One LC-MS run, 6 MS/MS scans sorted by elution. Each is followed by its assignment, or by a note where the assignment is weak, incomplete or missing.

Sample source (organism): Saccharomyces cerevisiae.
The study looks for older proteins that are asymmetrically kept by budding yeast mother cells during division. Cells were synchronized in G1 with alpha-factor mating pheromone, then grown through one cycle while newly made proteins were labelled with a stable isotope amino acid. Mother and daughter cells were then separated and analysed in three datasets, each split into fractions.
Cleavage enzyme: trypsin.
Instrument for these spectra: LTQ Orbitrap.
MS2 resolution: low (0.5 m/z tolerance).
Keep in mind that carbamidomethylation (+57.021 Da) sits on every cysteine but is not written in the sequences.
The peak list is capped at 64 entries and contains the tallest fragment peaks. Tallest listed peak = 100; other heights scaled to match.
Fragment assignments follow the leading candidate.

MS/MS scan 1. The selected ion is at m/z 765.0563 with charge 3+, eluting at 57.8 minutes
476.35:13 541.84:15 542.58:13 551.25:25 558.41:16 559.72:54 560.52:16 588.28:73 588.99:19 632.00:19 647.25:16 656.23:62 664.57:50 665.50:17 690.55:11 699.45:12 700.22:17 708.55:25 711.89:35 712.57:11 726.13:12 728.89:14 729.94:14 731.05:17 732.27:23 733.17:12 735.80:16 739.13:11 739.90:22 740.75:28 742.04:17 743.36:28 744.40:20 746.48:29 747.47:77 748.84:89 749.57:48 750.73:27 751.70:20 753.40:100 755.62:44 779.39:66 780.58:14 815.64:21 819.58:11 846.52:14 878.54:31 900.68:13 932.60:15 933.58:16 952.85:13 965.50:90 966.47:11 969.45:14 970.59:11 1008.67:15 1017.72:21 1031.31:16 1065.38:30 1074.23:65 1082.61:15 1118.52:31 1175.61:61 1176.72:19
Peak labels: 476.35 y4; 559.72 b11 2+; 588.28 y11 2+; 632.00 y12 2+; 708.55 b14 2+; 732.27 y14 2+; 743.36 b7; 779.39 y7; 780.58 y7 M+1; 815.64 b16 2+; 819.58 y16 2+; 878.54 y8; 965.50 y9; 966.47 y9 M+1; 1008.67 b20-H2O 2+; 1017.72 b20 2+; 1074.23 b21 2+; 1118.52 b11; 1175.61 y11; 1176.72 y11 M+1
Proposed sequence: KQNLTASSSNSPISVDSTSEIK (0.99)
Mods: none
Precursor error: +1.1 ppm
From protein: Auxilin-like clathrin uncoating factor SWA2 (SWA2, Q06677)
Residues: 538-559
Organism: Saccharomyces cerevisiae

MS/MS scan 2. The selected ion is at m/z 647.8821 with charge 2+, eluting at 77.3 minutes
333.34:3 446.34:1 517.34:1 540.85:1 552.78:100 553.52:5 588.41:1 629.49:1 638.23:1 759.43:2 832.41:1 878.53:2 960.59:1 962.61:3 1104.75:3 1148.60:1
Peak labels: nothing assigned
Proposed sequence: unidentified

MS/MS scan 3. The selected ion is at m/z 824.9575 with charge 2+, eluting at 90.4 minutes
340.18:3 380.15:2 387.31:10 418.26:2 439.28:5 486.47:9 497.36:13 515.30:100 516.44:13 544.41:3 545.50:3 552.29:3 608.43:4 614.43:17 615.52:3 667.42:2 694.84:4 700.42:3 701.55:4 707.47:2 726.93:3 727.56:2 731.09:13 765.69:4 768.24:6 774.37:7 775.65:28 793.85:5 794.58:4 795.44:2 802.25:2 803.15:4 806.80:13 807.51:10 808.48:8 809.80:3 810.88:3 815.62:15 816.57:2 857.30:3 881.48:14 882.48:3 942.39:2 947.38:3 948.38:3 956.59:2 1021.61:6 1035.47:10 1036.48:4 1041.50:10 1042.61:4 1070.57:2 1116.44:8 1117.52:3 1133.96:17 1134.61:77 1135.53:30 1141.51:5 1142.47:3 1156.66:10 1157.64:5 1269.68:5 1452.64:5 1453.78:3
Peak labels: nothing assigned
Proposed sequence: no confident match

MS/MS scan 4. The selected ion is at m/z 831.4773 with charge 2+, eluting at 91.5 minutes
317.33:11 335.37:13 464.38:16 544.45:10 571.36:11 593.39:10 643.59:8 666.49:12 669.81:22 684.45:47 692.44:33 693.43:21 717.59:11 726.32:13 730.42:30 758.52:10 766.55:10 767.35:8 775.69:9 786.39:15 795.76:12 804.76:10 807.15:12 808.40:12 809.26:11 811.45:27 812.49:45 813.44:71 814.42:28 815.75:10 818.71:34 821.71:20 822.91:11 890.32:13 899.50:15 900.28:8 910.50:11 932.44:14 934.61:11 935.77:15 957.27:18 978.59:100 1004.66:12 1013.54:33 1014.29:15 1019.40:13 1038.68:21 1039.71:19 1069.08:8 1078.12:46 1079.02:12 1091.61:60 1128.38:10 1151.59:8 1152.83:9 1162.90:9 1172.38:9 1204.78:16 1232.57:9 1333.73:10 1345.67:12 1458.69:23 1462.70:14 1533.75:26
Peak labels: 317.33 y3; 544.45 y5; 571.36 b5; 643.59 y6; 666.49 b6-H2O; 684.45 b6; 730.42 y7; 758.52 b14 2+ or y14-H2O 2+; 813.44 b7-H2O; 932.44 b8; 978.59 y9; 1019.40 b9; 1091.61 y10; 1204.78 y11; 1232.57 b11; 1333.73 y12; 1345.67 b12; 1458.69 b13; 1462.70 y13; 1533.75 y14
Proposed sequence: KAEELIFTSVNLLGK (0.99)
Mods: none
Precursor error: +0.0 ppm
From protein: IML2-like protein YKR018C (YKR018C, P36114)
Residues: 518-532
Organism: Saccharomyces cerevisiae

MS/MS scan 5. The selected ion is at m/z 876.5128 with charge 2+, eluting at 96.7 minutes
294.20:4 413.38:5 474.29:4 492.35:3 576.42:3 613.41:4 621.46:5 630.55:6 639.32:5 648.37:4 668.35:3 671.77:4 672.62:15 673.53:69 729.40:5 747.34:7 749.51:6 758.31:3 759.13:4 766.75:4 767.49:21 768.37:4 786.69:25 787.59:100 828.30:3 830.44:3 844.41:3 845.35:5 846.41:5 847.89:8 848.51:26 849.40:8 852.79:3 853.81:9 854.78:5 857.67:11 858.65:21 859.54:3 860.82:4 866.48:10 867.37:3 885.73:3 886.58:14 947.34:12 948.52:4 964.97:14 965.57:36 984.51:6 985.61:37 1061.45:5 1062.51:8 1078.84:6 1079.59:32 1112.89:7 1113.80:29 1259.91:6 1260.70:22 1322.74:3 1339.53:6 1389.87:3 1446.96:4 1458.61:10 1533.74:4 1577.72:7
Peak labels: nothing assigned
Proposed sequence: unassigned

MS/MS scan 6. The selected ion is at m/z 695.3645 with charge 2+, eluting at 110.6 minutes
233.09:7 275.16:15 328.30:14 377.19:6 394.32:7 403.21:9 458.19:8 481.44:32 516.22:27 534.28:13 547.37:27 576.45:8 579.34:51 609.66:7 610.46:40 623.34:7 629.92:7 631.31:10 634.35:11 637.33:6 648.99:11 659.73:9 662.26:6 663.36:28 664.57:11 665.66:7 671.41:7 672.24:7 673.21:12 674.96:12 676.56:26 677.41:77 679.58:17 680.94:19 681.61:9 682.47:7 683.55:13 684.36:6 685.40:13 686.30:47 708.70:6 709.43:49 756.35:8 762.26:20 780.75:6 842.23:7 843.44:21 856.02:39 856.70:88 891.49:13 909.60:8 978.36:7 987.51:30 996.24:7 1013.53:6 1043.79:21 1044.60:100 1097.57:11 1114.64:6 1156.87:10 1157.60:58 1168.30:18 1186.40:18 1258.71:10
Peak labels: nothing assigned
Proposed sequence: no peptide assigned